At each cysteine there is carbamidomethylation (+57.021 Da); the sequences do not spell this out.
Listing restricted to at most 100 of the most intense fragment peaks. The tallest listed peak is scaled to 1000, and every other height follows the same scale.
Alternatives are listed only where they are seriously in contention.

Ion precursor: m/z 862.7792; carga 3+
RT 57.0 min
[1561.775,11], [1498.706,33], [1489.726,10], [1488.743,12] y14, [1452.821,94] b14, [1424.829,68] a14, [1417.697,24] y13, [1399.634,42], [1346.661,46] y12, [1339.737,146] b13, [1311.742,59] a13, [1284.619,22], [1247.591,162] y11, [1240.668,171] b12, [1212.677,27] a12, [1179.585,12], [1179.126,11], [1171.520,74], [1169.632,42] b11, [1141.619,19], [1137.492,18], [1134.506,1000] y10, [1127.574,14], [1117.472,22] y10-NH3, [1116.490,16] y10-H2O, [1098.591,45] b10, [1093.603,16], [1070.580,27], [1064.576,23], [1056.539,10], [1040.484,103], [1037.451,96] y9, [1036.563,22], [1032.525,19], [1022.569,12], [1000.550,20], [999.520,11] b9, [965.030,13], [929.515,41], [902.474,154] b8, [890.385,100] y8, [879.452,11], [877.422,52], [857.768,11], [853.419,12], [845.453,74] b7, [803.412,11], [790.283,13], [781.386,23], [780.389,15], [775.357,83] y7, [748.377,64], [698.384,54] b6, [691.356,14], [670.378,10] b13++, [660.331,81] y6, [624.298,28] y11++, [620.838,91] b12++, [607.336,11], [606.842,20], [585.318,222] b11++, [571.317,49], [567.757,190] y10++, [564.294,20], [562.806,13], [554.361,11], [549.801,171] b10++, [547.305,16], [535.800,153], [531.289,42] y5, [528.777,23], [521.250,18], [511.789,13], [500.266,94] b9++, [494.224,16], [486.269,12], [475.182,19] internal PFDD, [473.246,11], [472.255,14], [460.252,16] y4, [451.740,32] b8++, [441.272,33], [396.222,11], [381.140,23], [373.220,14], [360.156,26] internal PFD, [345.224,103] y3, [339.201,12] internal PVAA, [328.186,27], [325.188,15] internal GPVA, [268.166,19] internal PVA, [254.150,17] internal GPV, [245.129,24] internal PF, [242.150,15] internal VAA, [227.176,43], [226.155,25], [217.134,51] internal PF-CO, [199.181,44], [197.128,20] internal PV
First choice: VAREEIFGPVAAVIPFDDEADAVR
Chance of being right: 99%
PTMs: none | Calculated mass: 2585.3126 Da | Error: +1.2 ppm | Share of listed intensity explained: 73% | Bond coverage: 16 of 23 | Protein match: Aldehyde dehydrogenase (FRAAL0315, Q0RTV7)
Further peaks fit a co-eluting peptide: LIVDLMYEGGISQMR, charge 2, m/z 862.94; its peaks: b2 at 227.176, b4 at 441.272, y4 at 521.250, y6 at 691.356, y7 at 748.377, y8 at 877.422, y9 at 1040.484, y10 at 1171.520, y12 at 1399.634, y13 at 1498.706

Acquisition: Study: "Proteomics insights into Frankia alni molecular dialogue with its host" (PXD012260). Material from Frankia alni ACN14a was analysed. Digestion: trypsin. Instrument: Q Exactive.